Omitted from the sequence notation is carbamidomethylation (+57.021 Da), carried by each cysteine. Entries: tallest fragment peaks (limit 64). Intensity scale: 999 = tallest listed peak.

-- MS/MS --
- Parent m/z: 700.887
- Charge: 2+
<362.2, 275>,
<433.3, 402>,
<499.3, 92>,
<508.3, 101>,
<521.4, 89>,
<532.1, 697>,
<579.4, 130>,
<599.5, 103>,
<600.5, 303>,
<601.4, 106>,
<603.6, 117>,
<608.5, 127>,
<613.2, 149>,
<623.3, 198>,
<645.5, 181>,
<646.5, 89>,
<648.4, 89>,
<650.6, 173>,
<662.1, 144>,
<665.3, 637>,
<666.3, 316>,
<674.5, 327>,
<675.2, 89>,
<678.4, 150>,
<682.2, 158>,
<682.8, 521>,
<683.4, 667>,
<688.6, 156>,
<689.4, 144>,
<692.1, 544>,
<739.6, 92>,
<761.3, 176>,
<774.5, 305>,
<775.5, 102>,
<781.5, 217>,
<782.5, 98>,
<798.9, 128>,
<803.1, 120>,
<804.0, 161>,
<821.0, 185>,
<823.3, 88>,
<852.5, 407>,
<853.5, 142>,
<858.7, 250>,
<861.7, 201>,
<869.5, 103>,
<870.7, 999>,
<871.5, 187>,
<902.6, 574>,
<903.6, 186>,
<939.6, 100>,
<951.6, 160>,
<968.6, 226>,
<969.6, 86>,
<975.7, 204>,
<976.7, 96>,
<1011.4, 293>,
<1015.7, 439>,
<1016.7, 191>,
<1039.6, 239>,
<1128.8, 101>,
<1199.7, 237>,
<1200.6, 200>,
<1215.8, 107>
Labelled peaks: 362.2 = y4, 433.3 = y5 +A, 645.5 = y7 +LV, 774.5 = y8 +E, 902.6 = y9 +Q, 1015.7 = y10 +L, 508.3 = y10++, 1128.8 = y11 +L, 1215.8 = y12 +S, 608.5 = y12++, 665.3 = y13++ +N, 499.3 = b5, 869.5 = b8 +QEL, 968.6 = b9 +V, 1039.6 = b10 +A, 852.5 = b8-NH3, 951.6 = b9-NH3, 599.5 = a6 or y12-H2O++, 692.1 = prec-H2O++, 646.5 = y7 isotope, 775.5 = y8 isotope, 853.5 = b8-NH3 isotope, 903.6 = y9 isotope, 969.6 = b9 isotope, 1016.7 = y10 isotope
Proposed sequence: ANSLLQELVASAGK (confidence 0.99)
PTMs: none; Formula: C60H105N17O21; Calculated mass: 1399.7671 Da; Matched intensity: 40%; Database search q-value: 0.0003

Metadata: The sample was obtained from Chlamydomonas reinhardtii. Experimental condition: run type: fraction series; strain: UTEX 2337 (cell wall-less); material: whole cells; extract: nuclear extract (CelLytic PN kit); method: size exclusion fractionation (BioSep-SEC-s4000), Orbitrap Fusion; fraction: 34. The proteins were cleaved with trypsin. The fragment scans are low resolution (about ±0.5 m/z).